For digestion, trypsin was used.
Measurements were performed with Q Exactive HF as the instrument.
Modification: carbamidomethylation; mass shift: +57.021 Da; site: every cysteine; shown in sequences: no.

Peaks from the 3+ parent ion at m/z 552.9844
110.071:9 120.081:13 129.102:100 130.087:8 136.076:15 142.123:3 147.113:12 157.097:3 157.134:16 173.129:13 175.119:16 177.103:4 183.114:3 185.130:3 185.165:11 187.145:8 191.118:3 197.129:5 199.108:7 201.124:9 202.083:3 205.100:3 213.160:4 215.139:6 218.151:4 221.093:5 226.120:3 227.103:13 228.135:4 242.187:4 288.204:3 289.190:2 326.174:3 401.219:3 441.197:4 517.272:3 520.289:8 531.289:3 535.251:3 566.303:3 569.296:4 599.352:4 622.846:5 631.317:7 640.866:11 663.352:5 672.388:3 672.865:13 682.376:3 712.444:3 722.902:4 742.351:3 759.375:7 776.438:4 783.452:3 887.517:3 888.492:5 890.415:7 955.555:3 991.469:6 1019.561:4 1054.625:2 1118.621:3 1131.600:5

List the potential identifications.
ALKPEVDKLNIM(ox)AAK
Posterior probability: 99%

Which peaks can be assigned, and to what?
129.10: y1-H2O; 130.09: y1-NH3; 147.11: y1; 157.13: a2; 185.13: b2; 197.13: b4-NH3++; 201.12: y2-NH3; 218.15: y2; 289.19: y3; 599.35: y6-CH4SO; 640.87: y12-CH4SO++; 663.35: y6; 672.87: y12++; 776.44: y7; 887.52: y8-NH3; 955.56: y9-CH4SO; 1019.56: y9; 1054.63: y10-CH4SO; 1118.62: y10

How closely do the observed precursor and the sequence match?
Against the calculated m/z of 552.9833, the error is +2.0 ppm.

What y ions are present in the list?
y1, y2, y3, y6, y7, y9, y10 and y12.

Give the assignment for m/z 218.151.
The m/z 218.151 peak is y2, meaning the last 2 residues (AK), charge 1+.

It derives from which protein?
Catenin alpha-1 (CTNNA1, P35221), residues 179 to 193.